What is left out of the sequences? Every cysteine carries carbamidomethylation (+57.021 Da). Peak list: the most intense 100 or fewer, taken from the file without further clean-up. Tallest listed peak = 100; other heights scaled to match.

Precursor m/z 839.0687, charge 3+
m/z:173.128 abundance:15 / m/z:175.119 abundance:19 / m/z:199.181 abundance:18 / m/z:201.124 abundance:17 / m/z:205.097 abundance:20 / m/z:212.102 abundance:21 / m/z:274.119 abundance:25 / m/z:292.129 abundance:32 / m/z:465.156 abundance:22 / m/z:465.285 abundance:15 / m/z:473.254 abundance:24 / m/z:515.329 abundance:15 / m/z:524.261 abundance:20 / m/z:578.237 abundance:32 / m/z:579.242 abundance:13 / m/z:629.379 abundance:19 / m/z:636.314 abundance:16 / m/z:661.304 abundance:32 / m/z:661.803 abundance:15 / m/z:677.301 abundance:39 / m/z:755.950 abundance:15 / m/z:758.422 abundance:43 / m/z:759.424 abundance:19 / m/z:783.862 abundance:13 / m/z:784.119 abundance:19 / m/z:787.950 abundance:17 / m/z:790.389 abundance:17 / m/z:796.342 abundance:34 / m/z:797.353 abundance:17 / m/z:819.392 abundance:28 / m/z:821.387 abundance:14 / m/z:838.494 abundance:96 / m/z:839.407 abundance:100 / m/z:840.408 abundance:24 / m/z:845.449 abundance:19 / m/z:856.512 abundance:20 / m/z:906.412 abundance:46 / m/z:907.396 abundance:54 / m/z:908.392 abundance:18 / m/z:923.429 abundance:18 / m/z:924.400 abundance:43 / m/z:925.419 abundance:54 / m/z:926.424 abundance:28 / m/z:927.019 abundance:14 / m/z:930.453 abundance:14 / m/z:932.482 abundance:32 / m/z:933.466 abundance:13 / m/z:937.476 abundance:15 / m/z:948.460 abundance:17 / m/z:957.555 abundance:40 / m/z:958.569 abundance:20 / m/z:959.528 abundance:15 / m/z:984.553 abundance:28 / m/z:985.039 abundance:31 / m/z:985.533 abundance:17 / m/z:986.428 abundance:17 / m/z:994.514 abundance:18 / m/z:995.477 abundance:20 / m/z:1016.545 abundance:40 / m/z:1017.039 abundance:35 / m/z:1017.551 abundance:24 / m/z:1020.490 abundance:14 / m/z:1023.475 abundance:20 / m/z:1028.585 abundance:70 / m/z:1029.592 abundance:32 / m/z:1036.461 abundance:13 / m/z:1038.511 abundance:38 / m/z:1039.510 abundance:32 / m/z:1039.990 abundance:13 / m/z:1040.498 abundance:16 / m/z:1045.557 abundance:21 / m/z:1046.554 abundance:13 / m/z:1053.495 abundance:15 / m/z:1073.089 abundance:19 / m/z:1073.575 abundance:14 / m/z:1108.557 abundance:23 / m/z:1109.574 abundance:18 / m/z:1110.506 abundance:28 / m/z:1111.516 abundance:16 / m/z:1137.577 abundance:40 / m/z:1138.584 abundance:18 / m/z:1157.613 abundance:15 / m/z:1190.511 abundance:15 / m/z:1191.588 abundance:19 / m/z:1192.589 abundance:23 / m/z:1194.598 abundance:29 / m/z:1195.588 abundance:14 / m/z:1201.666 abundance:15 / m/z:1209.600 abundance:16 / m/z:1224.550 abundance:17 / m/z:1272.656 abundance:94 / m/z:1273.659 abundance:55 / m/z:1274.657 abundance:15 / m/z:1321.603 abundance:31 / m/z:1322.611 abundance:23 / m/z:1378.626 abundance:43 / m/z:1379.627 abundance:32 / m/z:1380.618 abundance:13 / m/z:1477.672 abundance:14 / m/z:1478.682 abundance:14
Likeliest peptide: FSCKPGFTIVGPNSVQCYHFGL
Probability: 0.99
Next best: none found
Formula: C115H167N29O31S2
Calculated monoisotopic mass: 2514.1824 Da
Intensity explained: 28%
Protein: Complement factor H (CFH, P08603)
Position in protein: 595-616
Taxon: Homo sapiens
Precursor neutral mass: 2514.184 Da
Cleavage: one end was not made by the enzyme
Residues whose order the peaks leave open: F1-P5, F7-T8, H19-L22
Identified fragments: 925.419: b(8), 1378.626: y(12), 924.400: y(7), 1137.577: b(10), 677.301: b(6), 1038.511: b(9), 796.342: y(6), 661.304: y(11)++, 1379.627: y(12) M+1, 1039.510: b(9) M+1, 1321.603: y(11), 1194.598: b(11), 1110.506: y(9), 926.424: b(8) M+1, 473.254: y(4), 1322.611: y(11) M+1, 1023.475: y(8), 1138.584: b(10) M+1, 948.460: y(17)++, 1224.550: y(10), 636.314: y(5), 1111.516: y(9) M+1, 661.803: y(11)++ M+1, 1478.682: y(13) M+1, 1020.490: b(9)-H2O, 1477.672: y(13)

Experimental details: The biological source of the sample is Homo sapiens. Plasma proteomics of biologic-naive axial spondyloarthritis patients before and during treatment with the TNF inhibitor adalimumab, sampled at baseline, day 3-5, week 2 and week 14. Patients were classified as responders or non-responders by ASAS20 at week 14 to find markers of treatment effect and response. Proteolysis was carried out with trypsin. Spectrometer: Q Exactive HF.